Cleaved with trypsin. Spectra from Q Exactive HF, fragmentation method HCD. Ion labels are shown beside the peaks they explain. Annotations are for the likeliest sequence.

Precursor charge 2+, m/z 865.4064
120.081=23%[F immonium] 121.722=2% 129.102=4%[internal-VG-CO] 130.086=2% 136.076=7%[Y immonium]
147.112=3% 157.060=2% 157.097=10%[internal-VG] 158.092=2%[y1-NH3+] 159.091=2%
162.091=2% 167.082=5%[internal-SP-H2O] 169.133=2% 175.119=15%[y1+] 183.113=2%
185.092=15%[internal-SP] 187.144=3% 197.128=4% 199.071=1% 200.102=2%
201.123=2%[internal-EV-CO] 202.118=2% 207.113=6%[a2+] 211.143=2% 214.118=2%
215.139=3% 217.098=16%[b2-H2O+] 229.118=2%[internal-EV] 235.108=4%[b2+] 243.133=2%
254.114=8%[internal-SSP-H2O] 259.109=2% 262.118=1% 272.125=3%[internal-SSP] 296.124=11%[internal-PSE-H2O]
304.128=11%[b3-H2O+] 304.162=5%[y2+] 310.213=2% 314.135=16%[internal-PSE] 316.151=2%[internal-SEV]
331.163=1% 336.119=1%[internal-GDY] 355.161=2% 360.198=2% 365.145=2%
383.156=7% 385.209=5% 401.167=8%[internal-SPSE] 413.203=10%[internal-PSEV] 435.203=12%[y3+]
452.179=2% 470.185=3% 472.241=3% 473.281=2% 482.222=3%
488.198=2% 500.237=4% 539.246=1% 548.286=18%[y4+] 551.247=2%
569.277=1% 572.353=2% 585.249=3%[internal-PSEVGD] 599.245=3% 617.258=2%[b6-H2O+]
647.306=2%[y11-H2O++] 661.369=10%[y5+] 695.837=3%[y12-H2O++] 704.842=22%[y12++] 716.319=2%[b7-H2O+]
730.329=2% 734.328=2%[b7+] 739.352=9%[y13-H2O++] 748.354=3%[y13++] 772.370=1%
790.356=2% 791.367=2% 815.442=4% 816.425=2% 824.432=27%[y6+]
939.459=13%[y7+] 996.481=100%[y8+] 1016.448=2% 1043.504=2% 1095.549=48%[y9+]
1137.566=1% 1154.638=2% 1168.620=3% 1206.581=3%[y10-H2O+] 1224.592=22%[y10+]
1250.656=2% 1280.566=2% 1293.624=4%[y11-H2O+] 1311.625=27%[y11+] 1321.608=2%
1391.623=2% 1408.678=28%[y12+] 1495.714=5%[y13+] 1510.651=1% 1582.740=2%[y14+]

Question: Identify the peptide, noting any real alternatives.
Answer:
1) FSSPSEVGDYILMER, 99%

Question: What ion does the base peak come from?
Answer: The signal at m/z 996.481 is annotated y8+: the last 8 residues (GDYILMER), charge 1+.

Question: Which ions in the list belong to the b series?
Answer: b2 and b7.

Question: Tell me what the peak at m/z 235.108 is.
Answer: That peak, m/z 235.108, is b2+: the first 2 residues (FS), charge 1+.

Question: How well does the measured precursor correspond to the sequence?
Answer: The calculated m/z equals 865.4087; accordingly, the error equals -2.7 ppm.